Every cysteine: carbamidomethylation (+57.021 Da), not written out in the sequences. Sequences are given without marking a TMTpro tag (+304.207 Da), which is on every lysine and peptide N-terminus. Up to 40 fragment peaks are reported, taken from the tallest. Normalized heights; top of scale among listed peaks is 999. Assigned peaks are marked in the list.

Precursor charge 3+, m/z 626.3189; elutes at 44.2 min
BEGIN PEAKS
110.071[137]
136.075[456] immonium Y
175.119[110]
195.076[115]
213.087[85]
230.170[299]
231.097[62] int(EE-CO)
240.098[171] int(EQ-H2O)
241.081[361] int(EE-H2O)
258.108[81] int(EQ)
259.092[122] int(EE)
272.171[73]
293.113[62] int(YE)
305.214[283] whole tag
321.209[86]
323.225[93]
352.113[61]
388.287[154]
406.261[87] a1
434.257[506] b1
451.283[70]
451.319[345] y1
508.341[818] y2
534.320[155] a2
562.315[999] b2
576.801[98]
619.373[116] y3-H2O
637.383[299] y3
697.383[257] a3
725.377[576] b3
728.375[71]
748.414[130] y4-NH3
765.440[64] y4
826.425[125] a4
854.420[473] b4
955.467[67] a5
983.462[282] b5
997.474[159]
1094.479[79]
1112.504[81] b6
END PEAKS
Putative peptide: EQYEEEQEGK
Confidence: almost certain, 99%
Mods: only the fixed ones
Elemental formula: C68[13C]14H127N15[15N]4O30
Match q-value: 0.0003
Observed mass: 1875.935 Da

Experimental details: Biological source: Mus musculus. Protease used: trypsin. Instrument: Orbitrap Fusion Lumos.